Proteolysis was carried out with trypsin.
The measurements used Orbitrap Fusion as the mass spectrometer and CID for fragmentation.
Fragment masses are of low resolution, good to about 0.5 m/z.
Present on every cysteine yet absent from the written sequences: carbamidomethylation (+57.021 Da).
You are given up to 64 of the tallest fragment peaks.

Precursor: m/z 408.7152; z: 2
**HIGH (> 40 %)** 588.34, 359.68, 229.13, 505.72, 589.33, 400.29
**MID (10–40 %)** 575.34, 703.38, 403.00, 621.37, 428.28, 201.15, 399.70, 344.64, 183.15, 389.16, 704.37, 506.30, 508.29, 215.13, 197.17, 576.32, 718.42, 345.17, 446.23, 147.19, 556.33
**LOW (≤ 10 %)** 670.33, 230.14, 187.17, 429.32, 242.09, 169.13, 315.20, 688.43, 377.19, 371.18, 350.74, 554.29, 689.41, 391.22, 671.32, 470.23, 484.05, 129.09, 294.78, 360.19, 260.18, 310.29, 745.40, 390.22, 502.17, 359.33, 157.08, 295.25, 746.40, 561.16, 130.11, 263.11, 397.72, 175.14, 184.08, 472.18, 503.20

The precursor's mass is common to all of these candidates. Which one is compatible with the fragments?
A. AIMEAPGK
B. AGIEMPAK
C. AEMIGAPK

Candidate B, AGIEMPAK.

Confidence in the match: very high, 99%
Marked peaks:
y1 147.19
y2-NH3 201.15
b3 242.09
y3 315.20
y6++ 344.64
b4 371.18
prec-H2O++ 399.70
y4 446.23
b5 502.17
y5 575.34
y5 iso1 576.32
b7 670.33
y6 688.43
y7 745.40